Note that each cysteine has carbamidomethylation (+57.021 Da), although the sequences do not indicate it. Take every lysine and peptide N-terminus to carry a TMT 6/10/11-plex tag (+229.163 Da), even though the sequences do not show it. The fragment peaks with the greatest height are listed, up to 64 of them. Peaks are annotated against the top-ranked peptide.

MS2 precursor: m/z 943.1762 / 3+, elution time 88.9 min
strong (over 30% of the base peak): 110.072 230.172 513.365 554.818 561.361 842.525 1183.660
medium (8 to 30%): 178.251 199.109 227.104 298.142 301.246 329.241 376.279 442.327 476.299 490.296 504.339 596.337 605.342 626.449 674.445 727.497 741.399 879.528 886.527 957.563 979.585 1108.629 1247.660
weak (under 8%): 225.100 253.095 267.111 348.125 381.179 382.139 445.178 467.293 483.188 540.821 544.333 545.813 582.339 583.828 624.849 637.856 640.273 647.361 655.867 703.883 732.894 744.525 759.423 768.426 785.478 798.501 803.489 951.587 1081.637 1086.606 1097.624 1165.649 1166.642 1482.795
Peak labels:
  110.072 immonium H
  199.109 internal PE-CO
  225.100 internal DH-CO
  227.104 internal PE
  230.172 whole tag
  253.095 internal DH
  267.111 internal HE
  298.142 internal PEA
  301.246 a1
  329.241 b1
  348.125 internal EAM(+15.99)
  376.279 y1
  382.139 internal DHE
  442.327 b2
  445.178 internal PEAM(+15.99)
  483.188 internal TDHE
  490.296 b7++
  504.339 y2
  513.365 b3
  544.333 y3-NH3
  545.813 b8-H2O++
  554.818 b8++
  561.361 y3
  596.337 b9-H2O++
  605.342 b9++
  626.449 b4
  655.867 b10++
  674.445 y4
  703.883 b11-H2O++
  727.497 b5
  741.399 b12++
  785.478 y5-H2O
  803.489 y5
  842.525 b6
  886.527 y6-CH4SO
  951.587 a7
  957.563 y7-CH4SO
  979.585 b7
  1086.606 y8-CH4SO
  1108.629 b8
  1183.660 y9-CH4SO
  1247.660 y9
Peptide: VLALTDHETTNGVPEAM(+15.99)ELGQK
Estimated confidence: 0.99
Modifications: oxidation on M17; Formula: C116[13C]8H205N29[15N]2O41S; Intensity explained: 85%; Bond coverage: 17 of 21; From protein: PHP domain protein (Dhaf_2957, B8FYQ7); Observed mass: 2826.507 Da

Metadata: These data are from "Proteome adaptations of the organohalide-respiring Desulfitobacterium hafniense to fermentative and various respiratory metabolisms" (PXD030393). Species: Desulfitobacterium hafniense DCB-2. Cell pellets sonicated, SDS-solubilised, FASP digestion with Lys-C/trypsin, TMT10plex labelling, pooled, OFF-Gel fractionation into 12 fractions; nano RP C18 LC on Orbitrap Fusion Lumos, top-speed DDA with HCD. The proteins underwent trypsin digestion. Spectra from Orbitrap Fusion Lumos, fragmentation method HCD.